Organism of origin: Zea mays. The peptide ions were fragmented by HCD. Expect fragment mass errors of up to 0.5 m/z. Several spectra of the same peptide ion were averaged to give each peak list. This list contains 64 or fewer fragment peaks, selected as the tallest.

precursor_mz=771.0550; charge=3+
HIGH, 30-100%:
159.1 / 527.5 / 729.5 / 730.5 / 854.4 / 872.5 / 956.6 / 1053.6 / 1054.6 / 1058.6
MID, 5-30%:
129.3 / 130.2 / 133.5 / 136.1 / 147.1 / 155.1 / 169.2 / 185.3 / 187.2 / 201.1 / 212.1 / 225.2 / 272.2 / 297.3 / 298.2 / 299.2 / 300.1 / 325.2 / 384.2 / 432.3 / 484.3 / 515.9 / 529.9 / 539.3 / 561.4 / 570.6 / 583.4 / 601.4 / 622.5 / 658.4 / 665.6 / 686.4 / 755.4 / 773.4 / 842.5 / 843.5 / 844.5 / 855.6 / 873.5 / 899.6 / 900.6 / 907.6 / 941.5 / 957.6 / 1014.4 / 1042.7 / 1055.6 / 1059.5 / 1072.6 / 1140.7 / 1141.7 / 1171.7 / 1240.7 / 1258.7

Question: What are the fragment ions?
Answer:
147.1 → y(1) +K
432.3 → y(3) +WV
561.4 → y(4) +E
729.5 → y(6) +PA
842.5 → y(7) +L
899.6 → y(8) +G
956.6 → y(9) +G
1053.6 → y(10) +P
527.5 → y(10)²⁺
1140.7 → y(11) +S
187.2 → b(2) +GE
539.3 → b(5) +QSH
686.4 → b(6) +F
773.4 → b(7) +S
872.5 → b(8) +V
1058.6 → b(9) +W
529.9 → b(9)²⁺
1171.7 → b(10) +L
1258.7 → b(11) +S
169.2 → b(2)-H2O
297.3 → b(3)-H2O
384.2 → b(4)-H2O
755.4 → b(7)-H2O
854.4 → b(8)-H2O
1240.7 → b(11)-H2O
844.5 → a(8)
159.1 → W immonium
730.5 → y(6) M+1
843.5 → y(7) M+1
855.6 → b(8)-H2O M+1
873.5 → b(8) M+1
900.6 → y(8) M+1
957.6 → y(9) M+1
1054.6 → y(10) M+1
1059.5 → b(9) M+1
1141.7 → y(11) M+1

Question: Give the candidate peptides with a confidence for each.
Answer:
1. GEQSHFSVWLSPGGLPAEWVK [99%]

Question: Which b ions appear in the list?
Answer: b2, b5, b6, b7, b8, b9, b10 and b11.

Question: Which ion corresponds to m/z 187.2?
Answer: The peak at m/z 187.2 is the ion b(2), which here means the first 2 residues (GE), charge 1+.

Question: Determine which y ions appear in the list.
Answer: y1, y3, y4, y6, y7, y8, y9, y10 and y11.